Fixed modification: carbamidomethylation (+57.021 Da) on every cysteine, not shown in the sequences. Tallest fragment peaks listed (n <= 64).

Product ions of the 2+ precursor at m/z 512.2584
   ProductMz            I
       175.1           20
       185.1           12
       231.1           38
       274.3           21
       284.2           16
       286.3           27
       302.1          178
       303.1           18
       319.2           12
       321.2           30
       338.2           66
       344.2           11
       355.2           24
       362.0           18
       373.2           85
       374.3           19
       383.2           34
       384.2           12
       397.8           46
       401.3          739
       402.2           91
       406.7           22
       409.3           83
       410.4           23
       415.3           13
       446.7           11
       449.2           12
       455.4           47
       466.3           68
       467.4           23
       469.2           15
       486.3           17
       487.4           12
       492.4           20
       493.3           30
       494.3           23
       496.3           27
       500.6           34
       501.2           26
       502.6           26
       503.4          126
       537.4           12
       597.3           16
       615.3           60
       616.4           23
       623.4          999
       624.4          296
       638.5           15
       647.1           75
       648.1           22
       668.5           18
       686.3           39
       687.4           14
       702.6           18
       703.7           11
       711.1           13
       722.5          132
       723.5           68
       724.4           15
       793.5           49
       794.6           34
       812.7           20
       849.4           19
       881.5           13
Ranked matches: {"DDAVITAYR": 0.99}
Mods: none
Molecular formula: C44H70N12O16
Monoisotopic mass: 1022.5033 Da
Mass error: -1.0 ppm
Cleavages seen: 6 of 8
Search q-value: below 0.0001
Precursor neutral mass: 1022.502 Da
Order not fixed by the main ion series: I5-T6
Fragment annotation: 175.1 y1, 231.1 b2, 302.1 b3, 321.2 y2-NH3, 338.2 y2, 373.2 a4, 383.2 b4-H2O, 384.2 b4-H2O isotope, 401.3 b4, 402.2 b4 isotope, 409.3 y3, 410.4 y3 isotope, 493.3 y4-NH3, 496.3 b5-H2O, 503.4 parent-H2O 2+, 615.3 b6, 616.4 b6 isotope, 623.4 y5, 624.4 y5 isotope, 686.3 b7, 687.4 b7 isotope, 722.5 y6, 723.5 y6 isotope, 793.5 y7

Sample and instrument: The specimen is from Magallana gigas. Experimental condition: material: gill mitochondria; extract: phosphoprotein-enriched mitochondrial proteins. Peptides were generated by digestion with trypsin. Expect fragment mass errors of up to 0.5 m/z.